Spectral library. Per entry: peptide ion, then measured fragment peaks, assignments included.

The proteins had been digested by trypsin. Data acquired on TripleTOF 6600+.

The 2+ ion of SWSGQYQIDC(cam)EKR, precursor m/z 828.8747
- (175.12,31) y1
- (244.10,20)
- (246.12,31) a2
- (274.12,72) b2
- (303.21,21) y2
- (304.22,20)
- (501.23,20)
- (585.66,20)
- (592.28,51) y4
- (648.81,20) y10 2+
- (649.32,21)
- (691.28,31) b6-H2O
- (692.32,61) y11 2+
- (707.31,92) y5
- (708.32,20)
- (709.29,31) b6
- (785.35,20) y12 2+
- (820.35,61) precursor-NH3 2+
- (820.41,61) y6
- (821.40,31)
- (837.34,51) b7
- (842.80,20)
- (884.57,31)
- (948.39,10)
- (948.45,31) y7
- (948.50,20)
- (950.45,31) b8
- (972.49,10)
- (972.57,10)
- (1012.26,10)
- (1012.31,10)
- (1065.48,20) b9
- (1111.53,164) y8
- (1296.61,21) y10
- (1383.66,83)
- (1384.57,20)
- (1384.63,20)
- (1656.74,999) precursor
How sure: confident, 99%

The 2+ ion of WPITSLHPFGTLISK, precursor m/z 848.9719
- (120.08,105) immonium F
- (129.10,105) y1-H2O
- (136.07,250)
- (171.11,375)
- (187.14,250)
- (195.08,105)
- (197.30,105)
- (212.10,105)
- (229.12,250)
- (234.14,250) y2
- (312.16,250)
- (380.19,125)
- (380.24,125)
- (381.17,125)
- (475.19,250)
- (543.77,125)
- (543.82,125)
- (550.81,375)
- (618.21,250)
- (644.34,250)
- (653.28,125)
- (653.32,125)
- (690.34,250)
- (705.39,250)
- (707.42,250) y13 2+
- (755.93,375) y14 2+
- (762.91,250)
- (776.41,382)
- (840.48,258) precursor-NH3 2+
- (852.40,250)
- (862.51,999) y8
- (921.45,250)
- (999.56,375) y9
- (1002.89,375)
- (1013.01,250)
- (1040.58,375)
- (1051.53,250)
- (1053.54,250)
- (1076.62,250)
- (1100.62,500)
- (1112.59,125)
- (1112.67,125) y10
- (1164.60,500)
- (1165.50,125)
- (1165.62,375)
- (1167.61,375)
- (1217.70,375)
- (1228.60,250)
- (1300.73,250) y12
- (1329.64,250)
- (1404.73,250)
- (1444.75,132)
- (1444.81,287)
- (1491.75,111)
- (1678.95,577)
How sure: confident, 99%

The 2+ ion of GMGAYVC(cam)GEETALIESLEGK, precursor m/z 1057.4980
- (204.13,500) y2
- (238.12,209)
- (243.15,209)
- (260.12,209)
- (289.12,209)
- (316.17,209)
- (349.15,999)
- (378.15,209)
- (387.16,209)
- (401.16,209)
- (446.27,500) y4
- (448.22,500)
- (456.25,500)
- (480.19,999) b5
- (561.25,500) b6-H2O
- (579.25,500) b6
- (662.35,999)
- (739.30,749) b7
- (775.42,500) y7
- (888.49,500) y8
- (899.42,500) y16 2+
- (959.52,500) y9
- (959.58,250)
- (992.41,250)
- (1048.44,250)
- (1048.50,250) precursor-H2O 2+
- (1155.48,209)
- (1165.61,209)
- (1189.63,500) y11
- (1208.47,209) b12-H2O
- (1214.58,209)
- (1299.49,209)
- (1307.55,209)
- (1321.61,209)
- (1322.56,209)
- (1357.68,500) y13-H2O
- (1375.62,250)
- (1375.68,558) y13
- (1375.74,749)
- (1407.62,209)
- (1422.74,209)
- (1424.67,209)
- (1429.67,209)
- (1430.64,209)
- (1447.58,209)
- (1452.73,225)
- (1463.71,749)
- (1464.69,250)
- (1464.75,266)
How sure: fairly confident, 90%